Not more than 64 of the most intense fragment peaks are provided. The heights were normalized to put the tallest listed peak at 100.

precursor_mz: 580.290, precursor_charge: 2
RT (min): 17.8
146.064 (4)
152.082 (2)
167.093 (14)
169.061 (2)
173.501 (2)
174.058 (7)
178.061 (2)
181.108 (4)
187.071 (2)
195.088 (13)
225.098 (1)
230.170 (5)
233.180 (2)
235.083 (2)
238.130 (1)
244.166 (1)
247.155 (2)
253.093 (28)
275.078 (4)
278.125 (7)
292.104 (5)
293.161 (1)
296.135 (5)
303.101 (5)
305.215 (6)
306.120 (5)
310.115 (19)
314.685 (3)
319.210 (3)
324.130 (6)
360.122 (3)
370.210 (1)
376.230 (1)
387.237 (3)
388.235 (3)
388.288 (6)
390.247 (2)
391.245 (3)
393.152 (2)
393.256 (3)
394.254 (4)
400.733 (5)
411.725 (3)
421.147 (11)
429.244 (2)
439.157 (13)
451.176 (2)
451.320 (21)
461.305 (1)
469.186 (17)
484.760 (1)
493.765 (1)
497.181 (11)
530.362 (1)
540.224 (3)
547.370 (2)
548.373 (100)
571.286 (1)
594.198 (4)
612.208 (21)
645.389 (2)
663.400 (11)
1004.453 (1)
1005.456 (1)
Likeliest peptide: (+42.01)-MEGHDPK(+304.21), probability 0.99
Modifications: acetylation on the N-terminus and a TMTpro tag on K7 | Molecular formula: C43[13C]7H79N11[15N]2O16S | Backbone bonds with an ion: 6 of 6 | Stretches of unproven order: none
Peak assignments: {"451.32": "y1", "548.37": "y2", "663.40": "y3", "400.73": "y4^2", "429.24": "y5^2", "493.77": "y6^2", "174.06": "b1", "303.10": "b2", "360.12": "b3", "497.18": "b4", "612.21": "b5", "530.36": "y2-H2O", "645.39": "y3-H2O", "484.76": "y6-H2O^2", "594.20": "b5-H2O", "146.06": "a1", "469.19": "a4", "571.29": "precursor-H2O^2", "167.09": "int GH-CO", "169.06": "int EG-H2O", "187.07": "int EG", "195.09": "int GH", "225.10": "int HD-CO", "253.09": "int HD", "306.12": "int EGH-H2O", "310.12": "int GHD", "324.13": "int EGH", "439.16": "int EGHD", "305.22": "whole tag"}

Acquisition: Sample species: Rattus norvegicus. Recorded for this sample: material: whole brain. Enzymatic digestion was performed using trypsin. Which instrument and fragmentation? Orbitrap Fusion and HCD.